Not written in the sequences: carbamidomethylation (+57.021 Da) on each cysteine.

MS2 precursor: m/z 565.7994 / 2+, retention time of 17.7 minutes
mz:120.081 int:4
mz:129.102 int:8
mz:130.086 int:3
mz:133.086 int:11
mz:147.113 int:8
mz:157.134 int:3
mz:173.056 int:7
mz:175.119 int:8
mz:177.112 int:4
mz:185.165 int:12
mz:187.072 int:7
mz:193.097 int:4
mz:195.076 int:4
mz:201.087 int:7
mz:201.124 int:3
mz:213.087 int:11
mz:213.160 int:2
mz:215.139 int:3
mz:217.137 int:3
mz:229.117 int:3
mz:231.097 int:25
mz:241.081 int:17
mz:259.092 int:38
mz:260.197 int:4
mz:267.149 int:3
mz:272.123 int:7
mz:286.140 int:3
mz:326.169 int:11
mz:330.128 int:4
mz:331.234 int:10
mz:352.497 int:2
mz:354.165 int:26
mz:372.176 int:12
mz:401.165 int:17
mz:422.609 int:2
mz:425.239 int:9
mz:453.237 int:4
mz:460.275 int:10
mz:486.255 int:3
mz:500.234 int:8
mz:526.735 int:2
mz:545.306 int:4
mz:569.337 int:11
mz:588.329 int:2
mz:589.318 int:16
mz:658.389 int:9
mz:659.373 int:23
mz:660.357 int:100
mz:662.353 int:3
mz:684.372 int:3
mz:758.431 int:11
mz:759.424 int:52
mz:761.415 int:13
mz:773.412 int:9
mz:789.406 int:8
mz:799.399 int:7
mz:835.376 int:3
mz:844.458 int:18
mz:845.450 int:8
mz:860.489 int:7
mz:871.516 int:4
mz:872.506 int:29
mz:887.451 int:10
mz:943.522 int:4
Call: EELVAEQ(deam)AIK
Chance of being right: 70%
Alternative assignments: EELVAEQ(deam)ALK (30%)
The sequence fits with Ile and with Leu.
Measured neutral mass: 1129.584 Da
Assigned peaks, taking the likeliest candidate: 147.113 y1+, 260.197 y2+, 331.234 y3+, 460.275 y4+, 589.318 y5+, 660.357 y6+, 759.424 y7+, 872.506 y8+, 259.092 b2+, 372.176 b3+, 129.102 y1-H2O+, 130.086 y1-NH3+, 241.081 b2-H2O+, 354.165 b3-H2O+, 453.237 b4-H2O+, 231.097 a2+, 185.165 LV-CO internal, 201.087 AE internal, 213.160 LV internal, 330.128 AEQ(deam) internal, 401.165 AEQ(deam)A internal

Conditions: The sample is from Homo sapiens. Sample conditions: run type: fraction series; strain: HEK293; material: cells; fraction: 05. The protease used was trypsin. The fragments were produced by HCD.